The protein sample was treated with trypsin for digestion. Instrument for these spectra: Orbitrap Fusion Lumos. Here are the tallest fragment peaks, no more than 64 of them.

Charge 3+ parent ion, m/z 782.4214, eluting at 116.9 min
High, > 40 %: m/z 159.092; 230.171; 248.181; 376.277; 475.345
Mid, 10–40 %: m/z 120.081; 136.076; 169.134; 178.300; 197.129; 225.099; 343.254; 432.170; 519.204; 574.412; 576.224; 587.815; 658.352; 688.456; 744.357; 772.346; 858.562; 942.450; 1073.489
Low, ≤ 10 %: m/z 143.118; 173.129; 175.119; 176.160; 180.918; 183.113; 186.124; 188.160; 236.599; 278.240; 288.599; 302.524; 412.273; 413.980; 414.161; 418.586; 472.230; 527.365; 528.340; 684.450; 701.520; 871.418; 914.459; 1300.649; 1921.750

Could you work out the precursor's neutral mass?
Subtract 1.00728 from the m/z and multiply the result by 3: 2344.242 Da.

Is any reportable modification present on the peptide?
Yes, this peptide carries a TMT 6/10/11-plex tag on K19.

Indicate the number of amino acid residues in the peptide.
19 residues.

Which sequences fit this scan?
{"YMHSGPVVAMVWEGLNVVK(tmt)": 0.99}

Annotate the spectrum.
Imm-Y at 136.08, Imm-W at 159.09, internal-PV-CO at 169.13, internal-PV at 197.13, internal-HS at 225.10, tag ion at 230.17, y1 at 376.28, b3-H2O at 414.16, b3 at 432.17, y2 at 475.35, b4 at 519.20, y3 at 574.41, b5 at 576.22, y4 at 688.46, b7 at 772.35, y6 at 858.56, b8 at 871.42, a9 at 914.46, b9 at 942.45, b10 at 1073.49

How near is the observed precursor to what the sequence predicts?
We calculate m/z 782.4164, so the error is +6.3 ppm.

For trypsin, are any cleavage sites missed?
None were missed.

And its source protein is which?
Nucleoside diphosphate kinase A (Nme1, P15532), residues 67 to 85 (not unique: other genes encoding it, 1).